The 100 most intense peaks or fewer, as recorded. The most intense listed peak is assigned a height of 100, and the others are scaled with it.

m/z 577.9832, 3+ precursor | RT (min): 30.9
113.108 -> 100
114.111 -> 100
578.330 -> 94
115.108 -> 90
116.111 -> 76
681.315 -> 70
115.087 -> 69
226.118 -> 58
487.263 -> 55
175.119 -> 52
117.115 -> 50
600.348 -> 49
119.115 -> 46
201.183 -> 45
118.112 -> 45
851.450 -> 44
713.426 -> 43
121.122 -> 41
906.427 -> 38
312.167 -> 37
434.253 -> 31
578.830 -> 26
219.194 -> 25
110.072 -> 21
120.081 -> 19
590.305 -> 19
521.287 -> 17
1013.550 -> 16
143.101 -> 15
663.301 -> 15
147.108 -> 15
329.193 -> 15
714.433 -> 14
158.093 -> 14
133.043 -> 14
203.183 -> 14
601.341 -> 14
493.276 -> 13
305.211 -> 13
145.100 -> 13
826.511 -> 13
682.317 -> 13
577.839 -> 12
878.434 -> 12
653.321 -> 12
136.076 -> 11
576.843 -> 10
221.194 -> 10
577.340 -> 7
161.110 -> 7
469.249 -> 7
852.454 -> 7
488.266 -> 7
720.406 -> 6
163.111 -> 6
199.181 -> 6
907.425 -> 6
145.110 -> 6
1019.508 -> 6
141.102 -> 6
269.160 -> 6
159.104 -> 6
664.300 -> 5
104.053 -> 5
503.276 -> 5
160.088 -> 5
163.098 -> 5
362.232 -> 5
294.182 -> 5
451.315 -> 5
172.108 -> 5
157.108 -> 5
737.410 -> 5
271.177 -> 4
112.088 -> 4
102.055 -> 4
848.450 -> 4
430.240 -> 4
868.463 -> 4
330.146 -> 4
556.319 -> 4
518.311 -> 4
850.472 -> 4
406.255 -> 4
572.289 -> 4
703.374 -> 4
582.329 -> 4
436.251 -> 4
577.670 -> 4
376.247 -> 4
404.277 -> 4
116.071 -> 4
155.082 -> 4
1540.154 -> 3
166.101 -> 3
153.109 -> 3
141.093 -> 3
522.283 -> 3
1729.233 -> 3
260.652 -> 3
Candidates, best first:
  (itraq8)-ESC(cam)PQILIGTPGR [99%]
Mods: an iTRAQ 8-plex tag on the N-terminus and carbamidomethylation on C3 | Formula: C67[13C]7H126N21[15N]O23S | Calculated mass: 1730.9292 Da | Precursor mass error: -0.8 ppm | Explained intensity: 64% | Cleavages seen: 10 of 12 | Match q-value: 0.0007 | Precursor neutral mass: 1730.928 Da | Order not shown by the fragments: P4-Q5, P11-G12
Ion assignments:
m/z 102.055: imm(E)
m/z 112.088: imm(R-NH3)
m/z 113.108: reporter
m/z 114.111: reporter
m/z 115.108: reporter
m/z 116.111: reporter
m/z 117.115: reporter
m/z 118.112: reporter
m/z 119.115: reporter
m/z 121.122: reporter
m/z 133.043: imm(C(cam))
m/z 155.082: int(PG)
m/z 157.108: y1-H2O
m/z 158.093: y1-NH3
m/z 175.119: y1
m/z 226.118: int(PQ)
m/z 305.211: tag ion
m/z 312.167: y3-NH3
m/z 329.193: y3
m/z 406.255: a1
m/z 430.240: y4
m/z 434.253: b1
m/z 469.249: y5-H2O
m/z 487.263: y5
m/z 488.266: y5 isotope
m/z 503.276: b2-H2O
m/z 521.287: b2
m/z 582.329: y6-H2O
m/z 600.348: y6
m/z 653.321: a3
m/z 663.301: b3-H2O
m/z 664.300: b3-H2O isotope
m/z 681.315: b3
m/z 682.317: b3 isotope
m/z 713.426: y7
m/z 714.433: y7 isotope
m/z 826.511: y8
m/z 878.434: a5
m/z 906.427: b5
m/z 907.425: b5 isotope
m/z 1019.508: b6

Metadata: The specimen is from Prorocentrum donghaiense. Sample details: material: cells; medium: K medium in filtered seawater (30 psu); itraq mix: 19, 22, 25 and 28 °C, two biological replicates each. Digested with trypsin. MS2 spectra: HCD, acquired on Q Exactive.